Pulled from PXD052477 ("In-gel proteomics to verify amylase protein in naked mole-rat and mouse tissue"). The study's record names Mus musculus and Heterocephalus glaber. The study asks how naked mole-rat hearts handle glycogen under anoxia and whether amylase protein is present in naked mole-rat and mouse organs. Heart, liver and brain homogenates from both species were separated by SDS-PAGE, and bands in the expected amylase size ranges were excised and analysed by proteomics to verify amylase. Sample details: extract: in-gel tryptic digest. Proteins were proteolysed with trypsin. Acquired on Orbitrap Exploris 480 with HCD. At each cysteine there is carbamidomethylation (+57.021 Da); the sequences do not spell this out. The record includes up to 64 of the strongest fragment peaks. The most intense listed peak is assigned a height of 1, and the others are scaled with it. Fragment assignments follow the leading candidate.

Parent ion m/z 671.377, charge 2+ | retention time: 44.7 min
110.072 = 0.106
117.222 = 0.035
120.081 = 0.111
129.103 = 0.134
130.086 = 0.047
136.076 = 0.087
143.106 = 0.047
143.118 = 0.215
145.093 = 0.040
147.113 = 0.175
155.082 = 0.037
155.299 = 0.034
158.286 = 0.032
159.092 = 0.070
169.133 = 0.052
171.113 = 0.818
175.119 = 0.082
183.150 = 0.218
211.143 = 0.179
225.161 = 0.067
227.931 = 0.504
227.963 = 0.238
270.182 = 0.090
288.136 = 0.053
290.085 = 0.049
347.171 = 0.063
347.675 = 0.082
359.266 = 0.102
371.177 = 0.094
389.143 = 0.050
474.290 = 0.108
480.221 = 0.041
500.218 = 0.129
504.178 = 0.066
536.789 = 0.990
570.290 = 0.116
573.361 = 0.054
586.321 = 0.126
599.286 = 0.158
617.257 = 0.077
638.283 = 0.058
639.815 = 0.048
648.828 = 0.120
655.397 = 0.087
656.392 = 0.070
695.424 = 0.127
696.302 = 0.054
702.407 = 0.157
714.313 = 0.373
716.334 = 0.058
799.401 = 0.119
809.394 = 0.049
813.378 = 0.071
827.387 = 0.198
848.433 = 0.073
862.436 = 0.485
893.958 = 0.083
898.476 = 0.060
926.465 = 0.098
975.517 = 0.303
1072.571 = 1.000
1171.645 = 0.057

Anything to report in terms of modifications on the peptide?
No, none.

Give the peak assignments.
* 147.11 = y1+
* 359.27 = y3+
* 474.29 = y4+
* 573.36 = y5+
* 702.41 = y6+
* 862.44 = y7+
* 975.52 = y8+
* 1072.57 = y9+
* 536.79 = y9++
* 1171.65 = y10+
* 586.32 = y10++
* 171.11 = b2+
* 270.18 = b3+
* 129.10 = y1-H2O+
* 130.09 = y1-NH3+
* 143.12 = a2+
* 183.15 = int(PL-CO)
* 211.14 = int(PL)
* 371.18 = int(PLC)
* 500.22 = int(PLCE)
* 504.18 = int(CEVD)
* 599.29 = int(PLCEV)
* 714.31 = int(PLCEVD)

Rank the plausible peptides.
VAVPLCEVDLVK - firm, 99%

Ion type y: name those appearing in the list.
y1, y3, y4, y5, y6, y7, y8, y9 and y10.